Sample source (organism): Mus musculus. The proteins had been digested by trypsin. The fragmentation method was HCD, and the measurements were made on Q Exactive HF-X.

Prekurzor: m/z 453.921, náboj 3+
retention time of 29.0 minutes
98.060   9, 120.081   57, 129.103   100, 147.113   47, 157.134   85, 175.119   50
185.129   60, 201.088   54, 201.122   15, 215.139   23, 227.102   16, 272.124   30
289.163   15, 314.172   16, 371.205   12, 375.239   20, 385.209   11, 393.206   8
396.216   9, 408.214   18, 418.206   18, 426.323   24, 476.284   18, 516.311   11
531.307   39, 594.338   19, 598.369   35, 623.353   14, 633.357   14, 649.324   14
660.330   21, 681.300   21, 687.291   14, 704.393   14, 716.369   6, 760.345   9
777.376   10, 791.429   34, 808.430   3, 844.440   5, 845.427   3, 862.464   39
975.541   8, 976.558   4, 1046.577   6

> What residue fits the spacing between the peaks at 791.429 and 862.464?
The separation is 71.035, consistent with alanine (A) at residue mass 71.037.

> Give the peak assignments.
129.103 is y1-H2O; 147.113 is y1; 157.134 is a2; 185.129 is b2; 272.124 is internal AEA; 314.172 is b3; 385.209 is b4; 396.216 is y7++; 633.357 is y5; 704.393 is y6; 791.429 is y7; 862.464 is y8; 975.541 is y9; 1046.577 is y10

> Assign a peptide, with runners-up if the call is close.
LAEALASATEKQK
Conf.: 0.99

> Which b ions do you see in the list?
b2, b3 and b4.

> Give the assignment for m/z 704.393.
Peak m/z 704.393 -> y6: the last 6 residues (ATEKQK), charge 1+.

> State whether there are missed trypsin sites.
1, namely after K11.

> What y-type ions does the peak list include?
y1, y5, y6, y7, y8, y9 and y10.